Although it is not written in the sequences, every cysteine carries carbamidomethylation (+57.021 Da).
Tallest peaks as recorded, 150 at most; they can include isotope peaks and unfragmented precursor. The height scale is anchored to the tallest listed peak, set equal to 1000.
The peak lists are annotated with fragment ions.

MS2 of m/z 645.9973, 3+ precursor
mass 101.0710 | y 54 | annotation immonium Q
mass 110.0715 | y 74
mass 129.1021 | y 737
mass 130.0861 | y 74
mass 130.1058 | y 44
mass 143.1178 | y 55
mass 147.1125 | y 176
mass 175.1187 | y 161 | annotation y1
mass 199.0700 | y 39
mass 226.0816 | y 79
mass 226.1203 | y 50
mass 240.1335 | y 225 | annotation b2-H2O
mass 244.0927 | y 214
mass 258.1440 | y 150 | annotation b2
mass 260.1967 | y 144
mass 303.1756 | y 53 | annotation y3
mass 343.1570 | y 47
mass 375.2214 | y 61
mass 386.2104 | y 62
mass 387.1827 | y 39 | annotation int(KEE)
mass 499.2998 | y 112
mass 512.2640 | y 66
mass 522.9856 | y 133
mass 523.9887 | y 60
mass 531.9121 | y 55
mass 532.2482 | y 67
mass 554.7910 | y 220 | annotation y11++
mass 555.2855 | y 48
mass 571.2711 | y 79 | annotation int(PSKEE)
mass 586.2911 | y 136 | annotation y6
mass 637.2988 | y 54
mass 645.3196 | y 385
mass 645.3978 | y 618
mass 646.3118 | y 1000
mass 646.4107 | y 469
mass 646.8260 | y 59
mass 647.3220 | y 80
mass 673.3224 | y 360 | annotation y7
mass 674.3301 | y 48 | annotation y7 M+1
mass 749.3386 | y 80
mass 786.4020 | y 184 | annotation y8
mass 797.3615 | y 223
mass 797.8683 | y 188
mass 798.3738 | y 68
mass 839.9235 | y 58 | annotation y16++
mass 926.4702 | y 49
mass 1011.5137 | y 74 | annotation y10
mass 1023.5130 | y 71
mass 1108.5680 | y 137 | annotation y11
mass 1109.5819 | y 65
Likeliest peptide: KEPSKEEPPQLSGPEAGR (confidence 90%)
Modifications: none
Monoisotopic mass: 1934.9698 Da
Mass error: +0.2 ppm
Explained intensity: 25%
Bond coverage: 8 of 17
Source protein: Protein PRRC2A (Prrc2a, Q7TSC1)
Residues: 886-903
Neutral mass: 1934.970 Da
Stretches of unproven order: K1-E2, P3-E7, P9-Q10, G13-E15, A16-G17

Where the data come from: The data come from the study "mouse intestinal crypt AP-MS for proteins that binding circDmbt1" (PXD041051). The biological material was derived from Mus musculus. Recorded for this sample: material: intestinal crypt protein extract; treatment: circDmbt1 RNA probe pull-down; extract: biotin RNA probe pull-down eluate. Proteins were proteolysed with trypsin. The instrument was Q Exactive, and the fragmentation method was HCD.